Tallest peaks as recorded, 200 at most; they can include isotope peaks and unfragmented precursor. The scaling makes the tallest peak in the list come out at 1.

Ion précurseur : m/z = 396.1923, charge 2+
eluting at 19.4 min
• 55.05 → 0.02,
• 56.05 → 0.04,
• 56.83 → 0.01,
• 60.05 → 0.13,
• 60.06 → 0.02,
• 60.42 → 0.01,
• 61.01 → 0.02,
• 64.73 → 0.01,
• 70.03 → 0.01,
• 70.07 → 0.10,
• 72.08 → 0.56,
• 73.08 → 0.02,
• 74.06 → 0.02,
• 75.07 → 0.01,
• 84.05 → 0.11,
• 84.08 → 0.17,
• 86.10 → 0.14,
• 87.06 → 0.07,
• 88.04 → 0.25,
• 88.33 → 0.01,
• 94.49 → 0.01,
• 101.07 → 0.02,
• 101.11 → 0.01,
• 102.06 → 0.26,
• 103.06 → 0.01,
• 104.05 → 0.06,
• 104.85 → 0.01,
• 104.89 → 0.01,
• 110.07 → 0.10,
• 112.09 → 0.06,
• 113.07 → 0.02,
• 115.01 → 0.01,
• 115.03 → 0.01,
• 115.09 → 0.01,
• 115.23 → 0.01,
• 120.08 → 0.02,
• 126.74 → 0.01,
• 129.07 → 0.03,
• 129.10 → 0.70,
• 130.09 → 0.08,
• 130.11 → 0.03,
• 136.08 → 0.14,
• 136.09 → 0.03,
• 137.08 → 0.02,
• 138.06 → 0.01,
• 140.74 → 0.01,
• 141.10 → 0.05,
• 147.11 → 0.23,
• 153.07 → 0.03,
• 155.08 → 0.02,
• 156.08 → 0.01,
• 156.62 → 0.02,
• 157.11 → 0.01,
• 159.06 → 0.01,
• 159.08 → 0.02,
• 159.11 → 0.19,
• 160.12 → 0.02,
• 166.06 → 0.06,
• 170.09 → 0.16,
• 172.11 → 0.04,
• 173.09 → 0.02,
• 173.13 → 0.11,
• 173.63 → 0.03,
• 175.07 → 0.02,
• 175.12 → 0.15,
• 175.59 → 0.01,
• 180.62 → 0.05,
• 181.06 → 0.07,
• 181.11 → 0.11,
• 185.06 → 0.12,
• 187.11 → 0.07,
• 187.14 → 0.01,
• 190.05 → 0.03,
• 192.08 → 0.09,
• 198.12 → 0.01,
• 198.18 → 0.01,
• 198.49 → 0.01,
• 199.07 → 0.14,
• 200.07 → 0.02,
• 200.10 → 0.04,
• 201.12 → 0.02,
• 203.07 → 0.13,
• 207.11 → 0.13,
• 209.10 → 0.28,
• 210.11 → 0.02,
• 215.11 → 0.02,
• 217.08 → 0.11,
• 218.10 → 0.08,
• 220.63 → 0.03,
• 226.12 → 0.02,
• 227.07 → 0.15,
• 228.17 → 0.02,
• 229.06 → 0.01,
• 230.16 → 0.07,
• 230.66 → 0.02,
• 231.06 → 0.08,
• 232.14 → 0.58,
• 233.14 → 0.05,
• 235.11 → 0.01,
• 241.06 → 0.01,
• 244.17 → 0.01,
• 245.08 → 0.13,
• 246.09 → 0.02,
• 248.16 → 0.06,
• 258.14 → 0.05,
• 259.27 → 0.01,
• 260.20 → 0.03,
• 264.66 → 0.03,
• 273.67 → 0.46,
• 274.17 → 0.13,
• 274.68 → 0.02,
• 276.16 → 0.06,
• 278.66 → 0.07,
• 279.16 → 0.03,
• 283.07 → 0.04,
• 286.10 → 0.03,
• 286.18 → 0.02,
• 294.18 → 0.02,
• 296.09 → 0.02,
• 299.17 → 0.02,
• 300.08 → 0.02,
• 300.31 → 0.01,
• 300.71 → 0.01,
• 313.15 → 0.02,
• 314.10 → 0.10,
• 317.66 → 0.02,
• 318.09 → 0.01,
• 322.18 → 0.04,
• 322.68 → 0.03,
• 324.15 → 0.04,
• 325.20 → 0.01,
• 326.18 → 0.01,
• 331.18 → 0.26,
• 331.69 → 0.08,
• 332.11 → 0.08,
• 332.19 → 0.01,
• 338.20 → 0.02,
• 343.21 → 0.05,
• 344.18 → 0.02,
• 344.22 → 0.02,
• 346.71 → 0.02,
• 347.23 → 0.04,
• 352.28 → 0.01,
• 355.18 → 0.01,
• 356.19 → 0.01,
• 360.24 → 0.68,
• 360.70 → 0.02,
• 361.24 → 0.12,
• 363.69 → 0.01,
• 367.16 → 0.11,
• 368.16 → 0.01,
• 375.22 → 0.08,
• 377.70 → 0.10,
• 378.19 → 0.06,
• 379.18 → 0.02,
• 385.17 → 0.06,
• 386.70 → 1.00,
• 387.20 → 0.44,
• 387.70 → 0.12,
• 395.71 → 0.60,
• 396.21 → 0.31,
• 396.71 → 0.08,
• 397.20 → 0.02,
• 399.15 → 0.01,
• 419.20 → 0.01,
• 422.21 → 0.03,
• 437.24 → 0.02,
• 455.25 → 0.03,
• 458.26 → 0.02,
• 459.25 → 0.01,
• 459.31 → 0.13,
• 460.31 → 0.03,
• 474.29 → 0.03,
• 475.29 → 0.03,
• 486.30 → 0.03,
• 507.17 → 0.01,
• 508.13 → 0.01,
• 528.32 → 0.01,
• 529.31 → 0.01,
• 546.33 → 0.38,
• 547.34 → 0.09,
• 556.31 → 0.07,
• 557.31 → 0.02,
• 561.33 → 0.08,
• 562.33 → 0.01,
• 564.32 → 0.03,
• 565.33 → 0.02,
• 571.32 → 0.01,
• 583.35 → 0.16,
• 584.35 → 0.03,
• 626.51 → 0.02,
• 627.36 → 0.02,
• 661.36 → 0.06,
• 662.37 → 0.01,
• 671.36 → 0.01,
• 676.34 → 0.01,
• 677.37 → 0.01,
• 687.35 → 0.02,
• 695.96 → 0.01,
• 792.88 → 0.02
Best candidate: DDSVVEK 0.90
Modifications: none | Formula: C32H54N8O15 | Theoretical neutral mass: 790.3709 Da | Error: -1.0 ppm | Matched intensity: 21% | Cleavages seen: 5 of 6 | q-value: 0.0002
Peak identities: y(1)-18 129.10 | imm. V 72.08 | imm. E 102.06 | a(1) 88.04 | y(1) 147.11 | imm. K-17 84.08 | a(2) 203.07 | imm. S 60.05 | imm. E-18 84.05 | y(1)-17 130.09 | y(5) 561.33 | b(2) 231.06 | y(3) 375.22 | y(2) 276.16 | y(2)-18 258.14 | y(1)-18 M+1 130.11 | y(4) 474.29 | b(3)-18 300.08 | imm. V M+1 73.08 | b(3) 318.09 | imm. E M+1 103.06 | y(5) M+1 562.33 | b(4)-18 399.15 | imm. K 101.11

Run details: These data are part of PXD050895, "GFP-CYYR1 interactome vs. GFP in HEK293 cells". Sample from Homo sapiens. The sample: strain: HEK293; material: cell lysate; extract: GFP-Trap affinity pull-down. The digestion used trypsin. Recorded with HCD fragmentation (instrument: Q Exactive HF-X).